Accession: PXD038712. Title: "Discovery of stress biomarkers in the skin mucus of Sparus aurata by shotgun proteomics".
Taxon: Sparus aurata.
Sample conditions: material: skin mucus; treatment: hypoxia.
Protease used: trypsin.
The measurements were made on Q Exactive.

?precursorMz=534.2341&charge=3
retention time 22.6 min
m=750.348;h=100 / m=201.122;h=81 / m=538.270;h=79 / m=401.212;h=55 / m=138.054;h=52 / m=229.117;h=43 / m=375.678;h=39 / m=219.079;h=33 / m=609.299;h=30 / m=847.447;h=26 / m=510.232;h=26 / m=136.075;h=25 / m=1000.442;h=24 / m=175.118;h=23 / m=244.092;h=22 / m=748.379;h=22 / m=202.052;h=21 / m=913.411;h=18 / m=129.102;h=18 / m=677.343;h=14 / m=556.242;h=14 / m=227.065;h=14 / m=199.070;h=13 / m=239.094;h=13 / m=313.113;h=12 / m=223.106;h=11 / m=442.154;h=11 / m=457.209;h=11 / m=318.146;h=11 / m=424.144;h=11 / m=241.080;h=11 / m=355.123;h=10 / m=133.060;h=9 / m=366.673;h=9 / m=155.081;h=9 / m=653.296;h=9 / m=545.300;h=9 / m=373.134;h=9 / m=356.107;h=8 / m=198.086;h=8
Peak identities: Y immonium 136.075, y1 175.118, a2 201.122, b2 229.117, internal-DQ 244.092, y5-H2O(2+) 318.146, internal-EDQ-H2O 355.123, y6-H2O(2+) 366.673, internal-EDQ 373.134, y6(2+) 375.678, y3 401.212, y7(2+) 457.209, y4 538.270, y9-NH3(2+) 556.242, y5 653.296, y6 750.348, y7 913.411, y8 1000.442
Candidate: VEEDQSYPDHPER
Match confidence: 0.99
Elemental formula: C67H97N19O27 | Theoretical neutral mass: 1599.6801 Da | Explained intensity: 60% | Backbone bonds with an ion: 8 of 12 | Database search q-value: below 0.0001